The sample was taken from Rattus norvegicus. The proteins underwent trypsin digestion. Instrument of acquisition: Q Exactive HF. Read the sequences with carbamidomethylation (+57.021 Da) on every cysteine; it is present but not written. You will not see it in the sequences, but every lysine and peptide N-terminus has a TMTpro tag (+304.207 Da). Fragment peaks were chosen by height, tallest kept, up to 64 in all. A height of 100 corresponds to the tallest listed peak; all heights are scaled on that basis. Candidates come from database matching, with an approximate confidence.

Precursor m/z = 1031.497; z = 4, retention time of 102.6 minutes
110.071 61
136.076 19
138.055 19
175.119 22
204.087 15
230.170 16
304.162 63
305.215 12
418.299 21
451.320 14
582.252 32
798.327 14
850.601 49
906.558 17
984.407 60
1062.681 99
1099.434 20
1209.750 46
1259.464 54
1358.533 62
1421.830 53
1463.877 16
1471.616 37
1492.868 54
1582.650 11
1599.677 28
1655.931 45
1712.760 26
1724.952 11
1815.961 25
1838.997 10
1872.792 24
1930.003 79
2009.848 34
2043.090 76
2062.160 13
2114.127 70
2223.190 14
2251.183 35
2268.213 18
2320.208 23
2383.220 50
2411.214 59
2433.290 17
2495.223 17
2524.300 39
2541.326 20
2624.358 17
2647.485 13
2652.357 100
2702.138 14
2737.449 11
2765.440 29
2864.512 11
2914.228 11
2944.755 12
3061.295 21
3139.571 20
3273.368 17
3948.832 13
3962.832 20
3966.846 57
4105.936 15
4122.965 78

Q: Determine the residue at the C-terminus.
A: Arginine, i.e. R.

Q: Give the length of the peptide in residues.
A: The peptide is 28 residues long.

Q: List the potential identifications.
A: LKPDFPDAYCNLAHCLQIVCDWTDYDER
Match probability: 99%

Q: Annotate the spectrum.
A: 175.119 y1+ +R, 304.162 y2+ +E, 582.252 y4+ +YD, 798.327 y6+ +TD, 984.407 y7+ +W, 1099.434 y8+ +D, 1259.464 y9+ +C, 1358.533 y10+ +V, 1471.616 y11+ +I, 1599.677 y12+ +Q, 1712.760 y13+ +L, 1872.792 y14+ +C, 2009.848 y15+ +H, 2702.138 y21+, 2914.228 y23+ +PD, 3061.295 y24+ +F, 3273.368 y26+ +PD, 418.299 b1+ +L, 850.601 b2+ +K, 1062.681 b4+ +PD, 1209.750 b5+ +F, 1421.830 b7+ +PD, 1492.868 b8+ +A, 1655.931 b9+ +Y, 1815.961 b10+ +C, 1930.003 b11+ +N, 2043.090 b12+ +L, 2114.127 b13+ +A, 2251.183 b14+ +H, 2411.214 b15+ +C, 2524.300 b16+ +L, 2652.357 b17+ +Q, 2765.440 b18+ +I, 2864.512 b19+ +V, 3139.571 b21+ +CD, 3948.832 b27+, 1582.650 y12-NH3+, 2223.190 a14+, 2383.220 a15+, 2624.358 a17+, 2737.449 a18+, 4122.965 p+, 110.071 Imm-H, 136.076 Imm-Y, 305.215 whole tag

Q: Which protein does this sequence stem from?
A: UDP-N-acetylglucosamine--peptide N-acetylglucosaminyltransferase 110 kDa subunit (Ogt, P56558), residues 448 to 475.

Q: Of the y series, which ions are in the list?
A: y1, y2, y4, y6, y7, y8, y9, y10, y11, y12, y13, y14, y15, y21, y23, y24 and y26.

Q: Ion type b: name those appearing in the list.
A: b1, b2, b4, b5, b7, b8, b9, b10, b11, b12, b13, b14, b15, b16, b17, b18, b19, b21 and b27.

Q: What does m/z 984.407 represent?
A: The peak at m/z 984.407 comes from y7+, that is, the last 7 residues (WTDYDER), charge 1+.